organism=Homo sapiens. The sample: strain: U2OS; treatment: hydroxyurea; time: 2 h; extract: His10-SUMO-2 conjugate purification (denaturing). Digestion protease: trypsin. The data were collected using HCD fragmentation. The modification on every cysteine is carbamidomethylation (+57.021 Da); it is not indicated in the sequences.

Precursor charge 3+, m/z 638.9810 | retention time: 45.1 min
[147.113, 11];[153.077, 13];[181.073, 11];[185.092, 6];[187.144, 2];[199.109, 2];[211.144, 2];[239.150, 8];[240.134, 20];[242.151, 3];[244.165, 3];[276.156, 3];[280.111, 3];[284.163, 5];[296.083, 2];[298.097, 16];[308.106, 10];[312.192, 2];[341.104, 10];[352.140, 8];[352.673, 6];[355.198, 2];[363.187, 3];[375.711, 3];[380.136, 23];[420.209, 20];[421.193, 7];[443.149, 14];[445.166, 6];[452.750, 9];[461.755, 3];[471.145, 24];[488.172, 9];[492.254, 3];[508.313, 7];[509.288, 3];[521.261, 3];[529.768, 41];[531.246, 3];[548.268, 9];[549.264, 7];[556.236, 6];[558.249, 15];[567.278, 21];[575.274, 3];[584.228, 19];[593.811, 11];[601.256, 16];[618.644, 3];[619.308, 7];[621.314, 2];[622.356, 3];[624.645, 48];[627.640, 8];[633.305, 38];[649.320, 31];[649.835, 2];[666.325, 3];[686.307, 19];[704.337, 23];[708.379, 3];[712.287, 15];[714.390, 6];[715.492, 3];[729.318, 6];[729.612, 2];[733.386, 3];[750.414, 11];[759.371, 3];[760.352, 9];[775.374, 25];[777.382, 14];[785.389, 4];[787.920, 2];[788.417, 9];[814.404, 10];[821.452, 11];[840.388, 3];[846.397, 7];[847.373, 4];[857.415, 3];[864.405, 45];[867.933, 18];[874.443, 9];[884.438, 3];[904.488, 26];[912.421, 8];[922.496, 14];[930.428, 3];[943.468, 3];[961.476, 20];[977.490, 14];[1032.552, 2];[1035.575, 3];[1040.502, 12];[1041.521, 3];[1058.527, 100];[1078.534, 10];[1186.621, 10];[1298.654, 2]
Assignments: 147.11: y1+ +K, 276.16: y2+ +E, 363.19: y3+ +S, 420.21: y4+ +G, 567.28: y5+ +F, 704.34: y6+ +H, 352.67: y6++, 775.37: y7+ +A, 874.44: y8+ +V, 961.48: y9+ +S, 1058.53: y10+ +P, 529.77: y10++, 1186.62: y11+ +K, 593.81: y11++, 714.39: y13++ +LQ, 787.92: y14++ +F, 867.93: y15++ +C, 181.07: b1+ +[Carbamyl]-H, 341.10: b2+ +C, 488.17: b3+ +F, 601.26: b4+ +L, 729.32: b5+ +Q, 857.42: b6+ +K, 549.26: y5-H2O+, 943.47: y9-H2O+, 712.29: b5-NH3+, 840.39: b6-NH3+, 666.33: b11-NH3++, 153.08: a1+, 633.31: p-NH3+++, 185.09: internal-PS, 242.15: internal-LQ, 280.11: internal-CF-CO, 284.16: internal-PSV, 308.11: internal-CF, 355.20: internal-PSVA, 421.19: internal-CFL, 492.25: internal-PSVAH
Proposed peptide: [Carbamyl]-HCFLQKPSVAHFGSEK
Reliability: high, 99%
Alternative assignments: -
Mods: carbamylation on the N-terminus; Formula: C85H127N25O24S; Precursor error: +0.3 ppm; Bonds covered: 15 of 15; Source protein: E3 SUMO-protein ligase ZNF451 (ZNF451, Q9Y4E5); Residues: 812-827; Organism: Homo sapiens; Order not shown by the fragments: none